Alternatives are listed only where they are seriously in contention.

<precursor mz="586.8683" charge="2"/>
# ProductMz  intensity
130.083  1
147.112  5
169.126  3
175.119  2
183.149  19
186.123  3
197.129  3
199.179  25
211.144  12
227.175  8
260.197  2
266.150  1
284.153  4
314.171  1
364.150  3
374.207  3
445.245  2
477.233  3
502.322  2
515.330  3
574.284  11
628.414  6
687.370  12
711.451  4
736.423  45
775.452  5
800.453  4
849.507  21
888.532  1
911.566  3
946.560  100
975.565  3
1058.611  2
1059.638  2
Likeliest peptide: ILPLYAEILK (confidence 0.99)
Modified residues: none
Calculated mass: 1171.7216 Da
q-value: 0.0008
Precursor neutral mass: 1171.722 Da
What each peak is: 147.112: y1; 183.149: LP-CO internal; 199.179: a2; 211.144: LP internal; 227.175: b2; 260.197: y2; 314.171: AEI internal; 364.150: YAE internal; 374.207: PLY internal; 445.245: PLYA internal; 477.233: LYAE internal; 502.322: y4; 574.284: PLYAE internal; 687.370: PLYAEI internal; 736.423: y6; 800.453: b7; 849.507: y7; 946.560: y8; 1059.638: y9

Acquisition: Enzyme: trypsin.